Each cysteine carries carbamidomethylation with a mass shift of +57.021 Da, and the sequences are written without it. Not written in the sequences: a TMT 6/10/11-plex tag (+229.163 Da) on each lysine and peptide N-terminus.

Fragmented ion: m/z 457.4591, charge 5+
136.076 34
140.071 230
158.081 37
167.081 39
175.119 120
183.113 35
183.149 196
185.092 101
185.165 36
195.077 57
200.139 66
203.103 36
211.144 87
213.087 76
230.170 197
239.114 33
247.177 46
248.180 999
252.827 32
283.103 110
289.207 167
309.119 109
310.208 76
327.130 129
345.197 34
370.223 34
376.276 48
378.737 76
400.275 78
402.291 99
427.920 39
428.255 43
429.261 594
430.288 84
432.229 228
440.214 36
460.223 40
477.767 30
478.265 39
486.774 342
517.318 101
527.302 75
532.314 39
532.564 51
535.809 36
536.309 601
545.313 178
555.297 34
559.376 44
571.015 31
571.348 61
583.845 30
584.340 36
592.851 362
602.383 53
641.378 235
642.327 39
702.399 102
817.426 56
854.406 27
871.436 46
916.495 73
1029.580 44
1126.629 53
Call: ETNLDSLPLVDTHSKR
Assignment confidence: 99%
Modified residues: only the fixed ones; Error: -2.0 ppm; Explained intensity: 42%; Cleavages seen: 8 of 15; Organism: Homo sapiens
Identified fragments:
136.076 34 ?
140.071 230 ?
158.081 37 ?
167.081 39 ?
175.119 120 y1
183.113 35 ?
183.149 196 ?
185.092 101 ?
185.165 36 ?
195.077 57 ?
200.139 66 ?
203.103 36 ?
211.144 87 ?
213.087 76 ?
230.170 197 cleaved tag
239.114 33 ?
247.177 46 ?
248.180 999 ?
252.827 32 y4^3
283.103 110 ?
289.207 167 ?
309.119 109 ?
310.208 76 y3^2
327.130 129 ?
345.197 34 ?
370.223 34 y4-NH3^2
376.276 48 ?
378.737 76 y4^2
400.275 78 ?
402.291 99 ?
427.920 39 y9^3
428.255 43 y9^3 M+1
429.261 594 y5^2
430.288 84 ?
432.229 228 ?
440.214 36 ?
460.223 40 ?
477.767 30 y6-H2O^2
478.265 39 y6-NH3^2
486.774 342 y6^2
517.318 101 ?
527.302 75 y7-H2O^2
532.314 39 ?
532.564 51 ?
535.809 36 ?
536.309 601 y7^2
545.313 178 ?
555.297 34 ?
559.376 44 ?
571.015 31 ?
571.348 61 ?
583.845 30 y8-H2O^2
584.340 36 y8-NH3^2
592.851 362 y8^2
602.383 53 y3-NH3
641.378 235 y9^2
642.327 39 ?
702.399 102 ?
817.426 56 ?
854.406 27 ?
871.436 46 b6-H2O
916.495 73 ?
1029.580 44 ?
1126.629 53 ?

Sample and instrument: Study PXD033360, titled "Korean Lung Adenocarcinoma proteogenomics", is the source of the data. This sample is of Homo sapiens origin. Conditions of this sample: material: lung tissue; clinical group: never-smoker lung adenocarcinoma without EGFR or ALK alteration; extract: tryptic peptides, high-pH reversed-phase fraction, global proteome; fraction: 20. The peptides result from digestion with trypsin. Instrument and fragmentation method: Q Exactive, HCD.